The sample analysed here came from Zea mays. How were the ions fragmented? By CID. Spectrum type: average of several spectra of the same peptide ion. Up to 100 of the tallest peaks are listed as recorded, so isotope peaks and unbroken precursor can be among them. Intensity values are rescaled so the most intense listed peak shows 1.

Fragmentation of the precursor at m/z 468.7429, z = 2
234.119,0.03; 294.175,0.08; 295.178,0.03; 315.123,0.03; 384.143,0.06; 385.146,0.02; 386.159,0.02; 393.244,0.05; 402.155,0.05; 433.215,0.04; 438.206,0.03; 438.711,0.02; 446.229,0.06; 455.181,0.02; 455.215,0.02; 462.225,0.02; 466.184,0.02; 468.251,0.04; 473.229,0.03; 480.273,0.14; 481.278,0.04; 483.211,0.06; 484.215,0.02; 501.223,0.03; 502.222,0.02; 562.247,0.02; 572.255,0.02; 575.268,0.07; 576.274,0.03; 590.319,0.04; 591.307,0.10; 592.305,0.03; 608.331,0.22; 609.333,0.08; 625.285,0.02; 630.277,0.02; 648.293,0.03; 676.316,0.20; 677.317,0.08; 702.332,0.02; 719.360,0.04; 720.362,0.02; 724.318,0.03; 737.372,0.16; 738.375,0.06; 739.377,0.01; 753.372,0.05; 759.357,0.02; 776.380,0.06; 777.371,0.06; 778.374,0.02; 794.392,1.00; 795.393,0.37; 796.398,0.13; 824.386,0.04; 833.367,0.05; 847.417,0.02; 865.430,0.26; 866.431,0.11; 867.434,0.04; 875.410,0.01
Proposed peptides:
- AAGEQSVFK	99%
Modifications: none | Cleavages seen: 7 of 8 | Order not fixed by the main ion series: F8-K9
Peak labels:
- 294.175: y2
- 393.244: y3
- 480.273: y4
- 608.331: y5
- 737.372: y6
- 794.392: y7
- 865.430: y8
- 433.215: y8^2
- 590.319: y5-H2O
- 591.307: y5-NH3
- 719.360: y6-H2O
- 776.380: y7-H2O
- 777.371: y7-NH3
- 847.417: y8-H2O
- 625.285: b7-H2O
- 315.123: internal-GEQ
- 386.159: internal-AGEQ
- 402.155: internal-GEQS
- 462.225: internal-QSVF
- 295.178: y2 isotope
- 481.278: y4 isotope
- 592.305: y5-NH3 isotope
- 609.333: y5 isotope
- 720.362: y6-H2O isotope
- 738.375: y6 isotope
- 739.377: y6 2nd isotope
- 778.374: y7-NH3 isotope
- 795.393: y7 isotope
- 796.398: y7 2nd isotope
- 866.431: y8 isotope
- 867.434: y8 2nd isotope